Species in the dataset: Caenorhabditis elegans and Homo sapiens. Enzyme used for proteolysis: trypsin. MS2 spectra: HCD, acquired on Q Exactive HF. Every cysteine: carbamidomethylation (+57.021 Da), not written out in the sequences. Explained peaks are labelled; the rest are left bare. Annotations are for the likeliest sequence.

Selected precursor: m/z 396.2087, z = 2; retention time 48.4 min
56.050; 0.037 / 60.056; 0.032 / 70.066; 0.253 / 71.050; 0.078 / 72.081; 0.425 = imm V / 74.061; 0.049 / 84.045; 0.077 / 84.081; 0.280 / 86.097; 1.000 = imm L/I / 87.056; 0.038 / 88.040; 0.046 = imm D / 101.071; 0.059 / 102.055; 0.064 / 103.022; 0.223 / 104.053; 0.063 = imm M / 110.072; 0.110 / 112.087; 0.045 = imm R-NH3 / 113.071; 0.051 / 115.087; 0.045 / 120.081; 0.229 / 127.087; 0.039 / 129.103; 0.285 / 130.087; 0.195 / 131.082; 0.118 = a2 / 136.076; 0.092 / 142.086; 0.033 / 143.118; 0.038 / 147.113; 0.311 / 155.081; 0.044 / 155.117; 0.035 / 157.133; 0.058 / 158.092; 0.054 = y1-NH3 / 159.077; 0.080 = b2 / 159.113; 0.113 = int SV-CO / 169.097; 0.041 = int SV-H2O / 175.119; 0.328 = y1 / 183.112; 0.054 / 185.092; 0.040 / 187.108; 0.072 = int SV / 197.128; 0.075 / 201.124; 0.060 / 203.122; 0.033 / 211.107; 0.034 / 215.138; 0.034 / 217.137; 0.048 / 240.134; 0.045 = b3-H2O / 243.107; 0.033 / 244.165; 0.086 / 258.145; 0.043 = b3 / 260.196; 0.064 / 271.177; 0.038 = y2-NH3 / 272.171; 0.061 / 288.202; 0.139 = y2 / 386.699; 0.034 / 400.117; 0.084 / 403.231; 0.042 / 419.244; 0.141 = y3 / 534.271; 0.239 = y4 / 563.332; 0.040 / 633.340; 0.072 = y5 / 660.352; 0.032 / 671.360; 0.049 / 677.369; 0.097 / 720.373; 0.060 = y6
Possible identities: {"ASVDMLR": "99%"}
Modified residues: none
Chemical formula: C32H58N10O11S
Theoretical neutral mass: 790.4007 Da
Mass error: +2.7 ppm
Intensity explained: 46%
Species: Caenorhabditis elegans
Order not fixed by the main ion series: none